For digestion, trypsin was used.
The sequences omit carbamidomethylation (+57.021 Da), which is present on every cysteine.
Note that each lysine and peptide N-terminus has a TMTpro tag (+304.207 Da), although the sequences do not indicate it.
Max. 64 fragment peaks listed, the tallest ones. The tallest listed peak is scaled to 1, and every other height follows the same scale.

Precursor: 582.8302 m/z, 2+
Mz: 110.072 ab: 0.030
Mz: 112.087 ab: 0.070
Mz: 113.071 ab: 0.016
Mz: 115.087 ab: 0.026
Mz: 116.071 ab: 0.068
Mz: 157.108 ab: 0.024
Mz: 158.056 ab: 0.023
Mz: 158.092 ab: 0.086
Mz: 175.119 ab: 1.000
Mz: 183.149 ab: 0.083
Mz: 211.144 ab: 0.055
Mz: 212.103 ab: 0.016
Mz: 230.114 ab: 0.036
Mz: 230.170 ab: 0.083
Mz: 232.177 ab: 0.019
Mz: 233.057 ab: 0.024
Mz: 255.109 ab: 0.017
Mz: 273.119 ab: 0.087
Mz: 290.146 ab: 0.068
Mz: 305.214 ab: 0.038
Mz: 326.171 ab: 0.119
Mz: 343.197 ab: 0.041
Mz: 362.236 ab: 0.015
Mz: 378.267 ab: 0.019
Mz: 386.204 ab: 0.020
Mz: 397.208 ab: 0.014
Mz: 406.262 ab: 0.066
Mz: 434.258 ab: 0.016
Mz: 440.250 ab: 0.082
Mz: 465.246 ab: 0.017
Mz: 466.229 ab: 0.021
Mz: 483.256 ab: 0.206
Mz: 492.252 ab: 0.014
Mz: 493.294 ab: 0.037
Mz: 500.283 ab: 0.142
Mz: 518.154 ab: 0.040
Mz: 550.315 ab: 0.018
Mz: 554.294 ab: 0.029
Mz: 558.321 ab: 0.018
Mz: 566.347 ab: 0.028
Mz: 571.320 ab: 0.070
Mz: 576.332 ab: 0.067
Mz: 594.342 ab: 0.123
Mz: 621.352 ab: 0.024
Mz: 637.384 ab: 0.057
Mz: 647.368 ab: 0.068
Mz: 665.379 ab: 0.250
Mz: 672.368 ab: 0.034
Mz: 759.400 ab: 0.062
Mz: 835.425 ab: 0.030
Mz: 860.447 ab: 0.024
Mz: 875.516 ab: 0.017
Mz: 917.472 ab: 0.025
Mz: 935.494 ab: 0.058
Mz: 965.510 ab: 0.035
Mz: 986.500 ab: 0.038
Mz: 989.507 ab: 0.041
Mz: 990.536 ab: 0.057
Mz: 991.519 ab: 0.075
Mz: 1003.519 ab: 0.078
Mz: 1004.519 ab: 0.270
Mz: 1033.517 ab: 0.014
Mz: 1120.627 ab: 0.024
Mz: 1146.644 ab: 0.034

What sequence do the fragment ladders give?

The precursor m/z of 582.8302 at charge 2+ translates to a neutral mass of 1163.646 Da.

y series, read from the C-terminus, beginning at water plus a proton (19.018):
y1 175.119: +156.101 = R
y2 290.146: +115.027 = D
y4 500.283: +210.137 = maybe L/I + P; order not shown
y5 571.320: +71.037 = A
y6 672.368: +101.048 = T
y7 759.400: +87.032 = S
MH+ - last y ion: 405.25 = T with the terminal +304.21

Series: b; read from: N-terminus; start: a proton (1.007):
b1 406.262: +405.255 = T with the terminal +304.21
b2 493.294: +87.032 = S
b3 594.342: +101.048 = T
b4 665.379: +71.037 = A
b6 875.516: +210.137 = maybe L/I + P; order not shown
b7 990.536: +115.020 = D
From the end of the b ladder to the whole peptide (MH+, less water): 156.11 = R

The steps fix TSTA[210.137]DR, where a mass stands for residues that they leave open.

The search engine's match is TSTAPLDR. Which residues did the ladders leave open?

PL weighs 210.137, for the gap of 210.137.
Calculated mass 1163.647 Da; observed 1163.646 Da.

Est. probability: 99%
Matched peaks: 112.09 -> imm(R-NH3) | 157.11 -> y(1)-H2O | 158.09 -> y(1)-NH3 | 175.12 -> y(1) | 183.15 -> int PL-CO | 211.14 -> int PL | 273.12 -> y(2)-NH3 | 290.15 -> y(2) | 305.21 -> whole tag | 326.17 -> int PLD | 378.27 -> a(1) | 386.20 -> y(3)-NH3 | 397.21 -> int APLD | 406.26 -> b(1) | 483.26 -> y(4)-NH3 | 493.29 -> b(2) | 500.28 -> y(4) | 554.29 -> y(5)-NH3 | 566.35 -> a(3) | 571.32 -> y(5) | 576.33 -> b(3)-H2O | 594.34 -> b(3) | 637.38 -> a(4) | 647.37 -> b(4)-H2O | 665.38 -> b(4) | 672.37 -> y(6) | 759.40 -> y(7) | 875.52 -> b(6) | 990.54 -> b(7)